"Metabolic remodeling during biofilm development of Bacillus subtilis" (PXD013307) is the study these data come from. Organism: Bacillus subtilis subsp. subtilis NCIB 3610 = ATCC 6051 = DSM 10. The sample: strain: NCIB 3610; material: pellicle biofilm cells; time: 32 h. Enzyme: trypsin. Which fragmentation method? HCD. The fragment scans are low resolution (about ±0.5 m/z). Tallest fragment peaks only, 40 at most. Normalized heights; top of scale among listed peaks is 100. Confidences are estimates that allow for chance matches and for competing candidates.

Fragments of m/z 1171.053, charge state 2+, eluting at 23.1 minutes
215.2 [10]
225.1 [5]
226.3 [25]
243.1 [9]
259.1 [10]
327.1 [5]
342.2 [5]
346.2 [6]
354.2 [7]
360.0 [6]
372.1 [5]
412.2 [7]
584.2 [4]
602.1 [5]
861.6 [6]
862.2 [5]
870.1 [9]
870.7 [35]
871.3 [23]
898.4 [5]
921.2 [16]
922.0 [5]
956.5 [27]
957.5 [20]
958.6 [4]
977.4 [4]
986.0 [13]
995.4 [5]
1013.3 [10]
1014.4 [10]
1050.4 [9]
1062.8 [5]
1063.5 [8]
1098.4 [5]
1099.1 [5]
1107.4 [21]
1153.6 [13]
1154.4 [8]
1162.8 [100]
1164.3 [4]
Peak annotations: 346.2 -> y3+, 956.5 -> y7+, 870.7 -> y14++, 921.2 -> y15++, 1050.4 -> y17++, 243.1 -> b2+, 372.1 -> b3+, 602.1 -> b5+, 898.4 -> b8+, 1013.3 -> b9+, 861.6 -> y14-H2O++, 225.1 -> b2-H2O+, 354.2 -> b3-H2O+, 584.2 -> b5-H2O+, 995.4 -> b9-H2O+, 215.2 -> a2+, 957.5 -> y7+ 13C
Interpretation: ELEETPKADQEDYRQYQAK
Confidence in the match: confident, 99%
Molecular formula: C100H153N27O38; Monoisotopic mass: 2340.0870 Da; Precursor neutral mass: 2340.091 Da